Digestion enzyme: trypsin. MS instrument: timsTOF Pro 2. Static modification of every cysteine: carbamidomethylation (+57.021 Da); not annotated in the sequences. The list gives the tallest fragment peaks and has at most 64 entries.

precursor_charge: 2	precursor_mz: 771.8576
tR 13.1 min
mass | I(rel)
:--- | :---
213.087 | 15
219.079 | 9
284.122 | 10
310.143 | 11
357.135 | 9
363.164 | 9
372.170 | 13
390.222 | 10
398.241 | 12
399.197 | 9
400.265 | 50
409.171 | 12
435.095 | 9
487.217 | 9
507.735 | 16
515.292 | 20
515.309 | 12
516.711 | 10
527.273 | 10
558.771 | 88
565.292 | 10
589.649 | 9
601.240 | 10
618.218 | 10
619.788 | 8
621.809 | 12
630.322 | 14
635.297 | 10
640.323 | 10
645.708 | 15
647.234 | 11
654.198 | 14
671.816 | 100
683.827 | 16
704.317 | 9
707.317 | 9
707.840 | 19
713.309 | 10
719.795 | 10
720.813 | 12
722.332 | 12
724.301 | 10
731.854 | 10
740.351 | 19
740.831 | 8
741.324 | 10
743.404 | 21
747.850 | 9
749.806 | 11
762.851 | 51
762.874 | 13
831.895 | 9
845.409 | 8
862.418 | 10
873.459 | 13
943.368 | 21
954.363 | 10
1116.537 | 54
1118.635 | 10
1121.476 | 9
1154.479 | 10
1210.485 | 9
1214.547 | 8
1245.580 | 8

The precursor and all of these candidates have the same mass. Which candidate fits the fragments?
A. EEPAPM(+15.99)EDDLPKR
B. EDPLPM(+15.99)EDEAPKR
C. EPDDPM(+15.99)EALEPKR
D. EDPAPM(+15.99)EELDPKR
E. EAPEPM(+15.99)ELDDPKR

Choice E (EAPEPM(+15.99)ELDDPKR). b and y ion matches: 4 for A, 2 for B, 1 for C, 2 for D and 8 for E.

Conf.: high, 99%
Interpreted peaks: {"213.087": "internal DP", "400.265": "y3", "409.171": "b4-H2O", "515.292": "y4", "558.771": "y9++", "630.322": "y5", "671.816": "y11++", "743.404": "y6", "762.851": "parent-H2O++", "1116.537": "y9", "1245.580": "y10"}